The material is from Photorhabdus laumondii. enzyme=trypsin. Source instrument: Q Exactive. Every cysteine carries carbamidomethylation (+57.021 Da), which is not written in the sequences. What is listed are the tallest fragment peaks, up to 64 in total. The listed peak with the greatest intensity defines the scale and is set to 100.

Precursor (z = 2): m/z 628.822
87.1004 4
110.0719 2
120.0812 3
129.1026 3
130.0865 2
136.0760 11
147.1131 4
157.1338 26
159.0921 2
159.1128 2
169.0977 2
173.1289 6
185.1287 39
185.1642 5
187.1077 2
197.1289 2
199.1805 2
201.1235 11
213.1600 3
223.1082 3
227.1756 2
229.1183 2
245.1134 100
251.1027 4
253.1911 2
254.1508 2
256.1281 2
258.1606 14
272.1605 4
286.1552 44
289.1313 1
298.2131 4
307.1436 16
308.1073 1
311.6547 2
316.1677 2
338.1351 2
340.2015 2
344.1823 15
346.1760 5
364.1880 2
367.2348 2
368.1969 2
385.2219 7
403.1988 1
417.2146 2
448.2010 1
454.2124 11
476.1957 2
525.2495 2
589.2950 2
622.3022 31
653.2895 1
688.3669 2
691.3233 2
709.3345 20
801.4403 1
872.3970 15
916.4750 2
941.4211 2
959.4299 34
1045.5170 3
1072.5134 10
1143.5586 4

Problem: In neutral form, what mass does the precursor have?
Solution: 1255.629 Da, calculated as (m/z − 1.00728) × 2.

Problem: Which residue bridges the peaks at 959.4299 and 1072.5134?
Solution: For a gap of 113.0835, the match is leucine or isoleucine (L/I), with residue mass 113.0841.

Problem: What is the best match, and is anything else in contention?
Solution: LAISYSPAFCK - very high

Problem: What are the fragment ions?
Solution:
- 147.1131: y1
- 307.1436: y2
- 454.2124: y3
- 525.2495: y4
- 622.3022: y5
- 311.6547: y5 2+
- 709.3345: y6
- 872.3970: y7
- 959.4299: y8
- 1072.5134: y9
- 1143.5586: y10
- 185.1287: b2
- 298.2131: b3
- 129.1026: y1-H2O
- 130.0865: y1-NH3
- 289.1313: y2-H2O
- 691.3233: y6-H2O
- 941.4211: y8-H2O
- 367.2348: b4-H2O
- 157.1338: a2
- 169.0977: internal-PA
- 173.1289: internal-IS-CO
- 201.1235: internal-IS
- 223.1082: internal-SY-CO
- 251.1027: internal-SY
- 254.1508: internal-AIS-H2O
- 256.1281: internal-SPA
- 272.1605: internal-AIS
- 308.1073: internal-FC
- 316.1677: internal-PAF
- 338.1351: internal-SYS
- 346.1760: internal-ISY-H2O
- 364.1880: internal-ISY
- 403.1988: internal-SPAF
- 476.1957: internal-PAFC
- 120.0812: imm(F)
- 136.0760: imm(Y)